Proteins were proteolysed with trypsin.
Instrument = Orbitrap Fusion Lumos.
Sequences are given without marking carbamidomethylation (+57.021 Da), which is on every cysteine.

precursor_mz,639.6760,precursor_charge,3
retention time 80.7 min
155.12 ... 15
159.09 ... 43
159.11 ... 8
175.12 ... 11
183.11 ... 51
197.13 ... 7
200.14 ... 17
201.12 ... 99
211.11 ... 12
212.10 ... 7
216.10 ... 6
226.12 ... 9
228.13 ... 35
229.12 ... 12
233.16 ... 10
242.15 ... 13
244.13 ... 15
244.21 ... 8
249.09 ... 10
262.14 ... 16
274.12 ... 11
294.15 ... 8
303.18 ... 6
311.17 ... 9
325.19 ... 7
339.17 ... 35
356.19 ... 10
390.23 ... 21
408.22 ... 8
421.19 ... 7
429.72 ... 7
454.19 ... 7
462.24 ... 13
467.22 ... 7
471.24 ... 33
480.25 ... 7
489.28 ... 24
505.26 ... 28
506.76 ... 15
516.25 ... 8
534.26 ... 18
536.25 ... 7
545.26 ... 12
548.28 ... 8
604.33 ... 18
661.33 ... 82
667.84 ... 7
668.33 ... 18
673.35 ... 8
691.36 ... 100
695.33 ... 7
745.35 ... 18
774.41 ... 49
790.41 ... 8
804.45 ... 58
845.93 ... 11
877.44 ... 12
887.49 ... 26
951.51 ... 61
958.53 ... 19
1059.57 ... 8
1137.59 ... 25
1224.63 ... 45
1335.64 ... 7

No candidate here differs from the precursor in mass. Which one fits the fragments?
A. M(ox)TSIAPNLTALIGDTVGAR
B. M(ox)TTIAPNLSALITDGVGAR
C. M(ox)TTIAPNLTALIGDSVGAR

C, namely M(ox)TTIAPNLTALIGDSVGAR.

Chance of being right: 99%
Assignments:
| m/z | ion |
|---|---|
| 175.12 | y1 |
| 303.18 | y3 |
| 489.28 | y5 |
| 661.33 | y7 |
| 774.41 | y8 |
| 887.49 | y9 |
| 958.53 | y10 |
| 1059.57 | y11 |
| 249.09 | b2 |
| 534.26 | b5 |
| 745.35 | b7 |
| 294.15 | y6-NH3^2+ |
| 516.25 | b5-H2O |
| 226.12 | SVG-H2O internal |
| 228.13 | VGA internal |
| 244.13 | SVG internal |
| 325.19 | PNL internal |